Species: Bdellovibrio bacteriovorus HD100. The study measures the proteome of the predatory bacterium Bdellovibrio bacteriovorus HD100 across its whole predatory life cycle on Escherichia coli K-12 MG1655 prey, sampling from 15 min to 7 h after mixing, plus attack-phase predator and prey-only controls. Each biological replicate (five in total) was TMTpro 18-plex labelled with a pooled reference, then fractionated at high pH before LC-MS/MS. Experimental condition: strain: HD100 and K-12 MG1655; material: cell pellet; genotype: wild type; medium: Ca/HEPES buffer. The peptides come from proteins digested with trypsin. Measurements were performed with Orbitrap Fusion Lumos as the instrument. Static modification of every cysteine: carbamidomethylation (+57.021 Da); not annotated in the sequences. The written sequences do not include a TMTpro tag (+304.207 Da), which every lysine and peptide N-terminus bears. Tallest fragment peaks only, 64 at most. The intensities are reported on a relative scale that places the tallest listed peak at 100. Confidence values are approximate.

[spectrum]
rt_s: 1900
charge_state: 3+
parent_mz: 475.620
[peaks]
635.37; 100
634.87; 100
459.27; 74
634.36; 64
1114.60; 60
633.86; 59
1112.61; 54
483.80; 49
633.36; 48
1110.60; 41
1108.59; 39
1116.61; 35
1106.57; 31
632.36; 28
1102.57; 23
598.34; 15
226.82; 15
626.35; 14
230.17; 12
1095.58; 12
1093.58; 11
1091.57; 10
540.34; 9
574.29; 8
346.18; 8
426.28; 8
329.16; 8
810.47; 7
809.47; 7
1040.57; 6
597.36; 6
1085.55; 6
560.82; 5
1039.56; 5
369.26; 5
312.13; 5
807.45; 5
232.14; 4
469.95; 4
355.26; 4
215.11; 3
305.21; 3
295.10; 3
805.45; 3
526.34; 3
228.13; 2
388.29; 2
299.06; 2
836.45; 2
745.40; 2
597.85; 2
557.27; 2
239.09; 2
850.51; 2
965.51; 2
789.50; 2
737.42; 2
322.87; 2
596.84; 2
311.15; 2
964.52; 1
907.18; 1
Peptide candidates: {"KNDINGR": "99%"}
Modifications: only the fixed ones
Explained intensity: 18%
Backbone bonds with an ion: 5 of 6
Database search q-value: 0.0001
From protein: Chaperonin GroEL (groEL, Q6MRI1)
Peaks accounted for:
mz,ion
215.11,y2-NH3
232.14,y2
305.21,whole tag
329.16,y3-NH3
346.18,y3
369.26,b1^2+
426.28,b2^2+
459.27,y4
469.95,prec-NH3^3+
483.80,b3^2+
540.34,b4^2+
557.27,y5-NH3
574.29,y5
597.36,b5^2+